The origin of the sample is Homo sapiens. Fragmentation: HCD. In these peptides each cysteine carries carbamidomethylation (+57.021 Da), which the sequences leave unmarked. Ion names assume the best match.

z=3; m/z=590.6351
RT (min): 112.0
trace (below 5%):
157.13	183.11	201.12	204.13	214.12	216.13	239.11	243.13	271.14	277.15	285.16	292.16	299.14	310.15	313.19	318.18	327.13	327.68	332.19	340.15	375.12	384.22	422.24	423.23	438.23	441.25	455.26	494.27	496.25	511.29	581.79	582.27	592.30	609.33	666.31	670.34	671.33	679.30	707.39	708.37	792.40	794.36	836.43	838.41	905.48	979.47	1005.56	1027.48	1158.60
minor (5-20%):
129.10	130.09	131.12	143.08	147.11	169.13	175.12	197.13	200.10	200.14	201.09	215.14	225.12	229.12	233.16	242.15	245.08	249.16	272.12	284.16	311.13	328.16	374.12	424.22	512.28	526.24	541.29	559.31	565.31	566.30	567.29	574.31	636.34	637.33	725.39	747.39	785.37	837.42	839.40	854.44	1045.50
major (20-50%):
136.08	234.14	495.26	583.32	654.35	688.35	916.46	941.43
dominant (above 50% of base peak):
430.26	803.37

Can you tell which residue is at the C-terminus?
K, lysine.

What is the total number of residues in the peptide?
Residues: 17.

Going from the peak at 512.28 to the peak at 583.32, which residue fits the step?
The gap equals 71.04 and corresponds to alanine (A), which has a residue mass of 71.04.

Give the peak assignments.
129.10 [y1-18]; 130.09 [y1-17]; 143.08 [int AA]; 147.11 [y1]; 169.13 [int PV-28]; 197.13 [int PV]; 200.10 [b2]; 201.09 [int AE]; 201.12 [int ID-28]; 214.12 [int AAA]; 215.14 [int EI-28]; 216.13 [y2-18]; 225.12 [int EI-18]; 229.12 [int ID]; 234.14 [y2]; 242.15 [int QL]; 243.13 [int EI]; 245.08 [int DE]; 272.12 [int AAE]; 284.16 [int PVS]; 310.15 [b3-18]; 311.13 [b3-17]; 313.19 [int AQL]; 328.16 [b3]; 374.12 [int DEE]; 384.22 [int AQLA]; 423.23 [b4-18]; 424.22 [b4-17]; 430.26 [y4]; 441.25 [b4]; 494.27 [b5-18]; 495.26 [b5-17]; 512.28 [b5]; 541.29 [y5-18]; 559.31 [y5]; 565.31 [b6-18]; 566.30 [b6-17]; 583.32 [b6]; 636.34 [b7-18]; 637.33 [b7-17]; 654.35 [b7]; 670.34 [y6-18]; 671.33 [y6-17]; 688.35 [y6]; 707.39 [b8-18]; 708.37 [b8-17]; 725.39 [b8]; 785.37 [y7-18]; 803.37 [y7]; 836.43 [b9-18]; 854.44 [b9]; 916.46 [y8]; 1027.48 [y9-18]; 1045.50 [y9]

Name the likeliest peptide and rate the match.
QAQLAAAAEIDEEPVSK
Assignment confidence: very strong, 99%
Other possibilities: none found

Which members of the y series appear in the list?
y1, y2, y4, y5, y6, y7, y8 and y9.

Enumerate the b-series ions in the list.
b2, b3, b4, b5, b6, b7, b8 and b9.